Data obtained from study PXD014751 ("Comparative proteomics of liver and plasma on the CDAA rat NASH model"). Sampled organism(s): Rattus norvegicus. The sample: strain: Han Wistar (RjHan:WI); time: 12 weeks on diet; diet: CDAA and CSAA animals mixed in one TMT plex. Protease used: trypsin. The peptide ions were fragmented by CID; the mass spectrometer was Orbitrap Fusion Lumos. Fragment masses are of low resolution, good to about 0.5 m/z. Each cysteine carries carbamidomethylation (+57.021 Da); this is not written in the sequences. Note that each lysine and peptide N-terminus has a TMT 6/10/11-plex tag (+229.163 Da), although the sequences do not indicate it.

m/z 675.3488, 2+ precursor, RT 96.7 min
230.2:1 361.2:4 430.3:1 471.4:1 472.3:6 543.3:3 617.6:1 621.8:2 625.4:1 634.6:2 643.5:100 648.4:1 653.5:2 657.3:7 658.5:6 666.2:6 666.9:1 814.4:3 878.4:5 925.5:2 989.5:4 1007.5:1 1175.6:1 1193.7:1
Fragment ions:
361.2 y3+ +SVR
878.4 y8+
472.3 b2+ +LE
1175.6 b9+
666.2 precursor-H2O++
Potential peptides:
1. LEPGTM[+15.9949]DSVR 75%
2. LEP[+15.9949]GTMDSVR 10%
3. none of these 15%
Precursor neutral mass: 1348.683 Da